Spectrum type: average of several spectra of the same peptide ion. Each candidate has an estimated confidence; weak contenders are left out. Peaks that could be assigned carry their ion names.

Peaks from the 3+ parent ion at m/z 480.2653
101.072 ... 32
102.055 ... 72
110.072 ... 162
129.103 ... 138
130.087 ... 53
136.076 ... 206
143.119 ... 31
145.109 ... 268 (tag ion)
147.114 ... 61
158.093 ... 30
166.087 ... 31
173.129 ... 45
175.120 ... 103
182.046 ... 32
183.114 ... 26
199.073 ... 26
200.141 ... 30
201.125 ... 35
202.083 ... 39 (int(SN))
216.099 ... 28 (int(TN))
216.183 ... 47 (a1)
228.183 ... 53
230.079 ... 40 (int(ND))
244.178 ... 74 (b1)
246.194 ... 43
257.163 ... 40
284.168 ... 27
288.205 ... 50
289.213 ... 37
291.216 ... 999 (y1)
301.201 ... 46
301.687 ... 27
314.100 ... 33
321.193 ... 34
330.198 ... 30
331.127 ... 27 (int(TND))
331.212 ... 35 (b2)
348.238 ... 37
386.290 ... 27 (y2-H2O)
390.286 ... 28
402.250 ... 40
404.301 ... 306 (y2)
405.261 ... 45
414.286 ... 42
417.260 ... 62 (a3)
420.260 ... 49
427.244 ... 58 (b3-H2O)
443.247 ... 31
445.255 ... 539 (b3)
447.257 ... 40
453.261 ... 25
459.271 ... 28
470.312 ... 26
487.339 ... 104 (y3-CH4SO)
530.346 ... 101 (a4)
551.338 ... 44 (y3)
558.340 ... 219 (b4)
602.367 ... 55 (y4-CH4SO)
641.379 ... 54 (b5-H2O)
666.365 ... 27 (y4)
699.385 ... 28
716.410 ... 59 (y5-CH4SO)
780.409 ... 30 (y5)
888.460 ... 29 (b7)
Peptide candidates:
#1 (+144.10)-VSNITNDM(+15.99)IK(+144.10) | near certain, 99%
Chemical formula: C55[13C]6H107N15[15N]2O20S
Calculated mass: 1437.7741 Da
Share of listed intensity explained: 63%
Backbone bonds with an ion: 9 of 9
From protein: High molecular weight rhoptry protein 2 (RhopH2, C0H571)
Taxon: Plasmodium falciparum
Residues whose order the peaks leave open: none

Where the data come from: Species sampled: Plasmodium falciparum. Fragmentation: HCD.